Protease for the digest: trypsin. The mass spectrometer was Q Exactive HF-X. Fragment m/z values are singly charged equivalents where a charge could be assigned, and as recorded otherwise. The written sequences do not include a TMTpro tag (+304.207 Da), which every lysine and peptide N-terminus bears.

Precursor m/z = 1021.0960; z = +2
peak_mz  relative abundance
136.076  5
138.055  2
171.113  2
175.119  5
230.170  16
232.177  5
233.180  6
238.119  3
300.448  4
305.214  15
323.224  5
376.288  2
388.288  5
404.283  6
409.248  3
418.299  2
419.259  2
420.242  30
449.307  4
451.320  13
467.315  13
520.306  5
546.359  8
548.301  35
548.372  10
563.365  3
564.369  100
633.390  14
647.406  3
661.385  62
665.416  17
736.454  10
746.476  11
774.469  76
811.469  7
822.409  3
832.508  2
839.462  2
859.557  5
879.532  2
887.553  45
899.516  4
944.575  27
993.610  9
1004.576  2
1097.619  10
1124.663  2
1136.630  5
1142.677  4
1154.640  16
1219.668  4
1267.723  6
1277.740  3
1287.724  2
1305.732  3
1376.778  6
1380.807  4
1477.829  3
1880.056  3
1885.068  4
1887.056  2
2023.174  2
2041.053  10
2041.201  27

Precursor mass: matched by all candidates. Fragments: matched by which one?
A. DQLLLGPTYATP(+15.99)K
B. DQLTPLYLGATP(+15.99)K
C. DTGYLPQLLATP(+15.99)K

DQLLLGPTYATP(+15.99)K, candidate A. How many b and y ions does each candidate match? 19 for A, 12 for B and 9 for C.

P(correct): 0.90
Labelled peaks:
136.076	Imm-Y
171.113	internal LG
305.214	cleaved tag
420.242	b1
451.320	y1
520.306	a2
546.359	y2-H2O
548.301	b2
564.369	y2
633.390	a3
647.406	y3-H2O
661.385	b3
665.416	y3
736.454	y4
746.476	a4
774.469	b4
859.557	a5
887.553	b5
899.516	y5
944.575	b6
1097.619	y7
1124.663	b8-H2O
1136.630	y8-H2O
1142.677	b8
1154.640	y8
1267.723	y9
1277.740	a9
1287.724	b9-H2O
1305.732	b9
1376.778	b10
1380.807	y10
1477.829	b11